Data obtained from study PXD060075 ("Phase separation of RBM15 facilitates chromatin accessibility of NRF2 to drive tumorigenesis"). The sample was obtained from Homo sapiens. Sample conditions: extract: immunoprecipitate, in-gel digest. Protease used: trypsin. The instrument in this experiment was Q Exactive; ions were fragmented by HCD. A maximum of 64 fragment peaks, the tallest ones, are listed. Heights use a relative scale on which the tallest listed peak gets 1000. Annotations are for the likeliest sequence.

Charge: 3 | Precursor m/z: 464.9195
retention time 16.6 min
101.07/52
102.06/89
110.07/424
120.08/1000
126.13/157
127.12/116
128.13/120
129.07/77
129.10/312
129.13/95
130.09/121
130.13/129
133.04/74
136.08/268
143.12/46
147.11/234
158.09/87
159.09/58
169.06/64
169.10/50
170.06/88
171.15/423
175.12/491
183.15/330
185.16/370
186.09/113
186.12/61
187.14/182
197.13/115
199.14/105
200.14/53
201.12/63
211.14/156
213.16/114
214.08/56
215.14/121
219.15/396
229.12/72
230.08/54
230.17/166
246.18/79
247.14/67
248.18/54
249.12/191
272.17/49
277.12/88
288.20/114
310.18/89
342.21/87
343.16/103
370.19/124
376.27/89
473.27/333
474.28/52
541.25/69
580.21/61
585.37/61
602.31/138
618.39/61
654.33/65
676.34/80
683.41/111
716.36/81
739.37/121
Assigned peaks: [(175.12, "y1 +R"), (288.20, "y2 +L"), (602.31, "y5 +GC[+57.0215]P"), (739.37, "y6 +H"), (370.19, "y6 2+"), (199.14, "b2 +VV"), (158.09, "y1-NH3"), (171.15, "a2"), (343.16, "internal LDN"), (110.07, "immonium H"), (133.04, "immonium C(cam)")]
Matches:
#1 VVLDNIHGC[+57.0215]PLR (fairly high)
PTMs: carbamidomethylation on C9; Molecular formula: C60H101N19O17S; Calculated mass: 1391.7344 Da; Precursor mass error: +1.7 ppm; Intensity explained: 23%; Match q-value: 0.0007; Species: Homo sapiens; Precursor neutral mass: 1391.737 Da; Order not shown by the fragments: L3-I6, G8-P10